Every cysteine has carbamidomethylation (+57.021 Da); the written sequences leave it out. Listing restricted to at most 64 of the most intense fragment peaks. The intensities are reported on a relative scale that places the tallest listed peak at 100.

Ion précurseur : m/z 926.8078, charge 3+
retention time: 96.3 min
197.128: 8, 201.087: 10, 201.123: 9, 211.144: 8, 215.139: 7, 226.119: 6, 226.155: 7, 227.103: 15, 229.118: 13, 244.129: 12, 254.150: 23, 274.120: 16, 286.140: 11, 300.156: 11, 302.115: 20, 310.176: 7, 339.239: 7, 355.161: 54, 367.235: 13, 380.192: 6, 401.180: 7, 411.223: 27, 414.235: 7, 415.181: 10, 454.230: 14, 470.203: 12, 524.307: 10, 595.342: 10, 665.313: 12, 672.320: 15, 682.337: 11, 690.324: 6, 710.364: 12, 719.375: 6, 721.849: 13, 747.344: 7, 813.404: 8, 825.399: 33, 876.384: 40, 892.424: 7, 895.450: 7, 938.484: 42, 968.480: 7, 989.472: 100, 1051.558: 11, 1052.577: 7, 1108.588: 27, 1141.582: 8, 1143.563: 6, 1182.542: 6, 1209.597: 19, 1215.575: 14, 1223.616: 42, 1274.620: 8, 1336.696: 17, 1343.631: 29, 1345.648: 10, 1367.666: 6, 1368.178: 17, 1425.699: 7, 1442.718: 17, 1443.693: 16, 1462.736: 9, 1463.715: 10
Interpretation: AEVYFHEIPEQVIDGLIDDAITYK
Probability: 90%
Other candidates: n/a
Mods: none
Share of listed intensity explained: 67%
Source protein: Maf-like protein (At5g66550, A0A1P8BDL4)
Precursor neutral mass: 2777.402 Da
Residues the ladder does not order: A1-E2, Y4-H6, P9-E10, Y23-K24
Fragment ions: 989.472 b8 | 355.161 int PEQ | 938.484 y8 | 1223.616 y11 | 876.384 b7 | 825.399 y7 | 1343.631 b11 | 1108.588 y10 | 411.223 y3 | 1336.696 y12 | 672.320 b11²⁺ | 227.103 int PE | 454.230 int PEQV | 1215.575 b10 | 721.849 b12²⁺ | 229.118 int EV | 710.364 y6 | 300.156 b3 | 1051.558 y9 | 682.337 int PEQVID | 286.140 int IDG | 524.307 y4 | 1345.648 y23-NH3²⁺ | 595.342 y5 | 201.087 b2 | 415.181 int IDDA | 201.123 int EV-CO | 197.128 int IT-H2O | 211.144 int IP | 310.176 y2 | 215.139 int IT | 747.344 b6 | 380.192 int HEI

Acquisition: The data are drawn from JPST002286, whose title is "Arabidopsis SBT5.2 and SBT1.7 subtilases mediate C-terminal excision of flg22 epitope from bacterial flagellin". The study sought Arabidopsis apoplastic proteases that cleave bacterial flagellin at the C-terminus of the flg22 epitope. Proteins secreted into submerged culture medium were separated by native two-dimensional electrophoresis, active gel pieces were found with a fluorescence-quenching substrate and identified by in-gel digestion proteomics. Flagellin digests made with medium from wild-type and subtilase mutant plants were compared, and the leaf apoplast proteome was compared with the submerged culture medium proteome. Sample details: organism: Arabidopsis thaliana; strain: Columbia; material: leaf apoplastic fluid; genotype: wild type; extract: Lys-C/trypsin digest. Protease used: trypsin. Spectra were acquired by HCD fragmentation; the instrument was Q Exactive.